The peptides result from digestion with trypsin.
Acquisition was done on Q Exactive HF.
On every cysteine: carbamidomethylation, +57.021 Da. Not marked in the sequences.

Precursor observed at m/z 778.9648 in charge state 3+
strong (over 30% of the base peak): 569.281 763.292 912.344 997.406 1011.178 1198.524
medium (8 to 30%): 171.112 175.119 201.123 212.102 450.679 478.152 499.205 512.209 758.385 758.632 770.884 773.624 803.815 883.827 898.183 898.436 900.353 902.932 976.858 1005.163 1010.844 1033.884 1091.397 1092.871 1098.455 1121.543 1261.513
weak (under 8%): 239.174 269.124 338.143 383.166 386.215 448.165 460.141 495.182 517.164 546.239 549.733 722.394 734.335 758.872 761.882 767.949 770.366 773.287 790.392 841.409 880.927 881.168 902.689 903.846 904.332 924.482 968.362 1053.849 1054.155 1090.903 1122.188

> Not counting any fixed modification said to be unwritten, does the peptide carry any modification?
No, none to report.

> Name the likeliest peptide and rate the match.
GPNNEGCGCQYTPHGCCPNR
P(correct): 99%

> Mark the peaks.
997.41 = y8, 912.34 = y15++, 763.29 = y6, 1098.46 = y9, 803.82 = y13++, 450.68 = y7++, 499.21 = y8++, 512.21 = b5, 883.83 = y14++, 1261.51 = y10, 212.10 = internal PN, 1033.88 = y17++, 976.86 = y16++, 175.12 = y1, 900.35 = y7, 1091.40 = y18++ 13C, 495.18 = b5-NH3, 386.22 = y3, 383.17 = b4, 773.29 = prec-NH3+++, 1090.90 = y18++, 546.24 = y4, 269.12 = b3, 549.73 = y9++

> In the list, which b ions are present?
b3, b4 and b5.